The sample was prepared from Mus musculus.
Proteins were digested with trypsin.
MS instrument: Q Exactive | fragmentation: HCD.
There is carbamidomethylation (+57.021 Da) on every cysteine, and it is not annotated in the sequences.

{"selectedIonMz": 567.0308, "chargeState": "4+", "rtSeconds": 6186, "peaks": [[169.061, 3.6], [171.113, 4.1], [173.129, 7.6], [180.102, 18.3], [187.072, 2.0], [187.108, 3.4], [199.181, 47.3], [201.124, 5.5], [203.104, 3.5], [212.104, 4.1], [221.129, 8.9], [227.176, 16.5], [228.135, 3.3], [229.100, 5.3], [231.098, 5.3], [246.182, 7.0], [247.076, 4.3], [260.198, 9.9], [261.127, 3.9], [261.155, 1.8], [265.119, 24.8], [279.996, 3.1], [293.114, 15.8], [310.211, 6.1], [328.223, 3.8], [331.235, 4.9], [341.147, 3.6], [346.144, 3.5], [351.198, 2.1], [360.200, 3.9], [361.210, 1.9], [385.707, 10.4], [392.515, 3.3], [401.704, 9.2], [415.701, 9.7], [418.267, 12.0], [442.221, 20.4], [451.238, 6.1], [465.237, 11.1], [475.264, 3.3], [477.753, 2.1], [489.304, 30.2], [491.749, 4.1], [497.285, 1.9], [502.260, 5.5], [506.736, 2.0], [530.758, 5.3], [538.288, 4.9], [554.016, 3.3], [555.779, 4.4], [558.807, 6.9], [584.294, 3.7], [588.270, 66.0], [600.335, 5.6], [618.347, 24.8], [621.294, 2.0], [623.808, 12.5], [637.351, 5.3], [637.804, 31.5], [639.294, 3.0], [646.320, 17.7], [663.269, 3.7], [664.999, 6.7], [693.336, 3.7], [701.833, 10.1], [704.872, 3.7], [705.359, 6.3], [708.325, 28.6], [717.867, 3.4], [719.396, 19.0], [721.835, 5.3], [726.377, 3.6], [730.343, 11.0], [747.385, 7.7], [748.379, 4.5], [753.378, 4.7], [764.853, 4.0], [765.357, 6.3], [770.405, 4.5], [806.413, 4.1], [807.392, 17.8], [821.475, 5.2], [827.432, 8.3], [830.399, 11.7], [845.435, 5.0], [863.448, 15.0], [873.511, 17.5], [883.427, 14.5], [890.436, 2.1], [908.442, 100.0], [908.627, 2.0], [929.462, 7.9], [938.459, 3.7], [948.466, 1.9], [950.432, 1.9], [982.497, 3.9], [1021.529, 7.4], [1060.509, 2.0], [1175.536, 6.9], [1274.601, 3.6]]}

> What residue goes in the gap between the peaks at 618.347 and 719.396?
The two peaks differ by 101.049; this matches threonine (T), residue mass 101.048.

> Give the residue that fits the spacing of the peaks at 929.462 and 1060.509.
The residue matching the gap of 131.047 is methionine (M), residue mass 131.040.

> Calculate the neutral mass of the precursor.
From (m/z − 1.00728) × 4 we get 2264.094 Da.

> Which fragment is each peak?
y2 +IK at 260.198; y3 +A at 331.235; y4 +S at 418.267; y5 +A at 489.304; y6 +E at 618.347; y7 +T at 719.396; y7 2+ at 360.200; y9 +GS at 863.448; b2 +YE at 293.114; b5 +PRF at 693.336; b6 +H at 830.399; b6 2+ at 415.701; b7 +V at 929.462; b7 2+ at 465.237; b8 +M at 1060.509; b8 2+ at 530.758; b9 +D at 1175.536; b9 2+ at 588.270; b9 3+ at 392.515; b10 +V at 1274.601; b10 2+ at 637.804; b11 2+ +Q at 701.833; b12 2+ +G at 730.343; y4-NH3 2+ at 201.124; y6-H2O at 600.335; y7-H2O 2+ at 351.198; y9-H2O at 845.435; b12-NH3 2+ at 721.835; b13-H2O 2+ at 764.853; a2 at 265.119; int TE-CO at 203.104; int VQ at 228.135; int TE at 231.098; int MD at 247.076; int VMD at 346.144; int PRFH at 538.288; b13-H2O 2+ iso1 at 765.357

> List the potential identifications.
YEPRFHVMDVQGSTEASAIK
Reliability: 0.99
Alternative assignments: -

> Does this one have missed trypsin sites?
1 missed: after R4.

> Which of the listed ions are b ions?
b2, b5, b6, b7, b8, b9, b10, b11 and b12.

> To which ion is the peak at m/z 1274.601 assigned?
The peak at m/z 1274.601 is the ion b10, which here means the first 10 residues (YEPRFHVMDV), charge 1+.

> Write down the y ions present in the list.
y2, y3, y4, y5, y6, y7 and y9.